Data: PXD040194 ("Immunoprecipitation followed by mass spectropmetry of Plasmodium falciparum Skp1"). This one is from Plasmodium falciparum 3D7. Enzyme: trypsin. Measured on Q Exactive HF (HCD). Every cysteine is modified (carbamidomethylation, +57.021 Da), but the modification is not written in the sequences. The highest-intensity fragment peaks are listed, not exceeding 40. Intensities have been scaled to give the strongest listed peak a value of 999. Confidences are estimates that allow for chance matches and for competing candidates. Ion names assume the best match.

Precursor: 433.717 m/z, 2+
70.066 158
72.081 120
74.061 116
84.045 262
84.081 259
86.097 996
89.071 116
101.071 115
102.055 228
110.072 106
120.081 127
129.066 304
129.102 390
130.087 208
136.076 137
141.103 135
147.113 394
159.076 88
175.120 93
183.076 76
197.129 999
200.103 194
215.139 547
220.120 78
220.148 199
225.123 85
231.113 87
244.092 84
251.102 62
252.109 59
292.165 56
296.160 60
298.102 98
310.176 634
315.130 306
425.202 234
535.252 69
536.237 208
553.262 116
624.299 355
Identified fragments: 147.113 [y(1) +K]; 310.176 [y(2) +Y]; 425.202 [y(3) +D]; 553.262 [y(4) +Q]; 624.299 [y(5) +A]; 129.102 [y(1)-H2O]; 130.087 [y(1)-NH3]; 292.165 [y(2)-H2O]; 535.252 [y(4)-H2O]; 536.237 [y(4)-NH3]; 225.123 [b(2)-H2O]; 296.160 [b(3)-H2O]; 102.055 [a(1)]; 215.139 [a(2)]; 200.103 [internal-AQ]; 244.092 [internal-QD]; 315.130 [internal-AQD]; 84.045 [immonium E-H2O]; 84.081 [immonium K-NH3]; 86.097 [immonium L/I]; 101.071 [immonium Q]; 136.076 [immonium Y]
Best hit: EIAQDYK (confident)
Modifications: none
Calculated monoisotopic mass: 865.4181 Da
Bonds covered: 5 of 6
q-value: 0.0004
Protein match: Histone H3 (PF3D7_0610400, C6KSV0)
Protein positions: 74-80
Taxon: Plasmodium falciparum
Measured neutral mass: 865.419 Da